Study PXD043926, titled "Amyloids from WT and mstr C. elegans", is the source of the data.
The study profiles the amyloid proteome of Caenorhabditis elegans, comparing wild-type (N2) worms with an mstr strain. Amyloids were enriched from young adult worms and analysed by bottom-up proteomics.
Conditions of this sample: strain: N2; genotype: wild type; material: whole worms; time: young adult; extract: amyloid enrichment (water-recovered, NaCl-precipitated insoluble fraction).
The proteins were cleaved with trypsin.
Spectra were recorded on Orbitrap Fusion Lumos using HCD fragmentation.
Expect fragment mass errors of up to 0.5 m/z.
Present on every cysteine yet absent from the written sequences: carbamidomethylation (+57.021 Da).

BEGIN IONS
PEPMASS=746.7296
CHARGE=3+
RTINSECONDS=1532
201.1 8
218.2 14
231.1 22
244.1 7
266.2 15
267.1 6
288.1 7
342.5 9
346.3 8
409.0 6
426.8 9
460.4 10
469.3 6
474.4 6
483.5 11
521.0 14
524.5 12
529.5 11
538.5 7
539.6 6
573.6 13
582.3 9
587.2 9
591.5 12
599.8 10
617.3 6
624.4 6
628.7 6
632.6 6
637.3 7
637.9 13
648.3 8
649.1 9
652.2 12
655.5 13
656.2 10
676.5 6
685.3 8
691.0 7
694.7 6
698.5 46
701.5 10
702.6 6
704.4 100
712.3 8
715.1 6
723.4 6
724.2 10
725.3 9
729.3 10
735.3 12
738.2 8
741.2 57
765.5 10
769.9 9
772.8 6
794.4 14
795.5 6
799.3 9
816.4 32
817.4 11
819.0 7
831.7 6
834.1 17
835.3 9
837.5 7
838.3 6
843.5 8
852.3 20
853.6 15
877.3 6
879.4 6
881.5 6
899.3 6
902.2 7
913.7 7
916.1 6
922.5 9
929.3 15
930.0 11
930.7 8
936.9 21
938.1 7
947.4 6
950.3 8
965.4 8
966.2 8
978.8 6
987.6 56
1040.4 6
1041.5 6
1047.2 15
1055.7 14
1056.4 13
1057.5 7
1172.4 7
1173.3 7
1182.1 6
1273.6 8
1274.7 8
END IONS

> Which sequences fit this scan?
KHTDAVAELTDQLDQLNKAK, very strong, 99%

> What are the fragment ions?
y2 (218.2), y3 (346.3), y4 (460.4), y6 (701.5), y7 (816.4), y8 (929.3), y10 (1172.4), y10²⁺ (587.2), y11 (1273.6), y11²⁺ (637.3), y14²⁺ (794.4), y15²⁺ (843.5), y17²⁺ (936.9), y19²⁺ (1055.7), y19³⁺ (704.4), b2 (266.2), b6 (652.2), b7 (723.4), b8 (852.3), b8²⁺ (426.8), b9 (965.4), b9²⁺ (483.5), b11²⁺ (591.5), b12²⁺ (655.5), b13²⁺ (712.3), y2-NH3 (201.1), b11-H2O²⁺ (582.3), y9²⁺ or y14³⁺ (529.5), y7 isotope (817.4)

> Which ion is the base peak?
m/z 704.4, ion y19³⁺, the last 19 residues (HTDAVAELTDQLDQLNKAK), charge 3+.